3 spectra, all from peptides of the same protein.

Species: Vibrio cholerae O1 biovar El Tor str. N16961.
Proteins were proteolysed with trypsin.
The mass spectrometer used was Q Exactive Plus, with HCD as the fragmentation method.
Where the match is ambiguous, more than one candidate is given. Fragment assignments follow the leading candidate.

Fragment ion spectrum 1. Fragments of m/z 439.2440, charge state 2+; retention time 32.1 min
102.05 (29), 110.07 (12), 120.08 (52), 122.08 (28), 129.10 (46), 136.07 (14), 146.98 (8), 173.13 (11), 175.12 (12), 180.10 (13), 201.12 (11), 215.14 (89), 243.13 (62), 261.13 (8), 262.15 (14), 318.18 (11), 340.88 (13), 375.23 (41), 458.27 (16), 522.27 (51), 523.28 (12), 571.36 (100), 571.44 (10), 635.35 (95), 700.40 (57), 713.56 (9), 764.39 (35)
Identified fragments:
m/z 175.12: y1 +R
m/z 262.15: y2 +S
m/z 375.23: y3 +L
m/z 522.27: y4 +M[Oxidation]
m/z 635.35: y5 +L
m/z 318.18: y5^2
m/z 764.39: y6 +E
m/z 243.13: b2 +LE
m/z 458.27: y4-CH4SO
m/z 571.36: y5-CH4SO
m/z 700.40: y6-CH4SO
m/z 215.14: a2
m/z 173.13: LS-CO internal
m/z 201.12: LS internal
m/z 261.13: LM[Oxidation] internal
m/z 102.05: immonium E
Likeliest peptide: LELM[Oxidation]LSR [confident, 99%]

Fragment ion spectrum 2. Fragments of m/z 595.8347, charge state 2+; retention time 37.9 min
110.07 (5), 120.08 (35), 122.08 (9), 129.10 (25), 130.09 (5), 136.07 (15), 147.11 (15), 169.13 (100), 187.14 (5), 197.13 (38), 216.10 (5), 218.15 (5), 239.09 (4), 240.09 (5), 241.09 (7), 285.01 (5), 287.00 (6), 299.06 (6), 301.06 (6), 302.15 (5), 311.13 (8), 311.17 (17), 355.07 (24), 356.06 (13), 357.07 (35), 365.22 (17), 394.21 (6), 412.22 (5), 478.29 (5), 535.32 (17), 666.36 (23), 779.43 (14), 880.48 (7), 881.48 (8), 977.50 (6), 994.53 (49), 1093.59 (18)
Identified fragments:
m/z 147.11: y1 +K
m/z 218.15: y2 +A
m/z 365.22: y3 +F
m/z 478.29: y4 +L
m/z 535.32: y5 +G
m/z 666.36: y6 +M
m/z 779.43: y7 +I
m/z 880.48: y8 +T
m/z 994.53: y9 +N
m/z 1093.59: y10 +V
m/z 197.13: b2 +PV
m/z 311.17: b3 +N
m/z 412.22: b4 +T
m/z 129.10: y1-H2O
m/z 130.09: y1-NH3
m/z 977.50: y9-NH3
m/z 394.21: b4-H2O
m/z 169.13: a2
m/z 216.10: NT internal
m/z 302.15: IMG internal
m/z 120.08: immonium F
Likeliest peptide: PVNTIMGLFAK [confident, 99%]

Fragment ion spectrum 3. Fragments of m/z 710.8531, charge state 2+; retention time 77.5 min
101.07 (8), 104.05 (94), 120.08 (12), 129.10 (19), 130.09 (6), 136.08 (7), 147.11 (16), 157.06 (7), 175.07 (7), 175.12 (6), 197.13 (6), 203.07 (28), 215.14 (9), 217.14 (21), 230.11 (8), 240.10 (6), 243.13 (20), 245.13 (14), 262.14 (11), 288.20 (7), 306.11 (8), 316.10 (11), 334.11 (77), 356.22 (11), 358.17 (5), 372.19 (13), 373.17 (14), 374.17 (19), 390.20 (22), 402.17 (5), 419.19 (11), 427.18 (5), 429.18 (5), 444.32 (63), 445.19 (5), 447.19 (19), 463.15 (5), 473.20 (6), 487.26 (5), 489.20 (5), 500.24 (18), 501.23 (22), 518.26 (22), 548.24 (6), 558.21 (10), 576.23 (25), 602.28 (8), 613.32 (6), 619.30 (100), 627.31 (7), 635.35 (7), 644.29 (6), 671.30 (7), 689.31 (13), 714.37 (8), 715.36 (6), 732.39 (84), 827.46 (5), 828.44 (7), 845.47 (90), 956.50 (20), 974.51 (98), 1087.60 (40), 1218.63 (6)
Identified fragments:
m/z 147.11: y1 +K
m/z 262.14: y2 +D
m/z 390.20: y3 +Q
m/z 518.26: y4 +Q
m/z 619.30: y5 +T
m/z 732.39: y6 +L
m/z 845.47: y7 +L
m/z 974.51: y8 +E
m/z 1087.60: y9 +L
m/z 1218.63: y10 +M
m/z 203.07: b2 +SD
m/z 334.11: b3 +M
m/z 447.19: b4 +L
m/z 576.23: b5 +E
m/z 689.31: b6 +L
m/z 129.10: y1-H2O
m/z 130.09: y1-NH3
m/z 372.19: y3-H2O
m/z 373.17: y3-NH3
m/z 500.24: y4-H2O
m/z 501.23: y4-NH3
m/z 602.28: y5-NH3
m/z 714.37: y6-H2O
m/z 715.36: y6-NH3
m/z 827.46: y7-H2O
m/z 828.44: y7-NH3
m/z 956.50: y8-H2O
m/z 316.10: b3-H2O
m/z 429.18: b4-H2O
m/z 671.30: b6-H2O
m/z 175.07: a2
m/z 306.11: a3
m/z 419.19: a4
m/z 548.24: a5
m/z 197.13: LT-H2O internal
m/z 215.14: LT internal
m/z 217.14: ML-CO internal
m/z 230.11: TQ internal
m/z 243.13: LE internal
m/z 245.13: ML internal
m/z 356.22: LEL internal
m/z 358.17: TQQ internal
m/z 374.17: MLE internal
m/z 473.20: TQQD internal
m/z 487.26: MLEL internal
m/z 101.07: immonium Q
m/z 104.05: immonium M
Likeliest peptide: SDMLELLTQQDK [confident, 99%]

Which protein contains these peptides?
Phosphate transport regulator (VC_2441, Q9KPD1).

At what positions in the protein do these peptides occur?
PVNTIMGLFAK (4-14), SDMLELLTQQDK (85-96), LELMLSR (221-227).

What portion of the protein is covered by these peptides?
A total of 30 of 228 residues (13%).